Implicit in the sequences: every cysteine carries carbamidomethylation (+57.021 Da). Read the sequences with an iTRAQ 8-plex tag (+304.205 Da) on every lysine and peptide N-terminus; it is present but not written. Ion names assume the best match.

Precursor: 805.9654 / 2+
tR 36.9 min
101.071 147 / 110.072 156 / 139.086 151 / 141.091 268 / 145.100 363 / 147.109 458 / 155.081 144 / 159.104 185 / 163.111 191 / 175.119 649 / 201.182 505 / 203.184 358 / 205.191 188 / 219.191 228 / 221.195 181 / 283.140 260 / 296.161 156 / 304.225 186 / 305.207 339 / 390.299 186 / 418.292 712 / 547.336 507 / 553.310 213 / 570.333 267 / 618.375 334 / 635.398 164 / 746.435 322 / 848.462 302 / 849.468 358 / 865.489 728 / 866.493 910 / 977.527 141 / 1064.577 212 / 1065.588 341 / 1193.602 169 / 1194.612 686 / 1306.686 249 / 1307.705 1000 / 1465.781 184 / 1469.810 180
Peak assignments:
175.12 → y1
570.33 → y5
865.49 → y8
1064.58 → y10
418.29 → b1
547.34 → b2
618.38 → b3
746.44 → b4
553.31 → y5-NH3
848.46 → y8-NH3
1306.69 → b10-NH3
390.30 → a1
283.14 → int PGQ
296.16 → int PPT
101.07 → imm. Q
Candidates:
1) LEAQPPTPGQLR, 90%
PTMs: only the fixed ones | Molecular formula: C64[13C]7H119N20[15N]O21 | Calculated monoisotopic mass: 1609.9095 Da | Explained intensity: 39% | Backbone bonds with an ion: 6 of 11 | Measured neutral mass: 1609.916 Da

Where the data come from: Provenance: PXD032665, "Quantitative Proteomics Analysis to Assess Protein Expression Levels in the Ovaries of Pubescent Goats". The sample was taken from Capra hircus. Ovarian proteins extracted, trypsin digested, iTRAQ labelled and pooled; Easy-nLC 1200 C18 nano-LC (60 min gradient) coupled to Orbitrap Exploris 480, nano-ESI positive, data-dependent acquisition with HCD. Sample conditions: strain: Anhui white goat; material: ovary; itraq mix: prepubertal and pubertal ovaries. Cleavage enzyme: trypsin.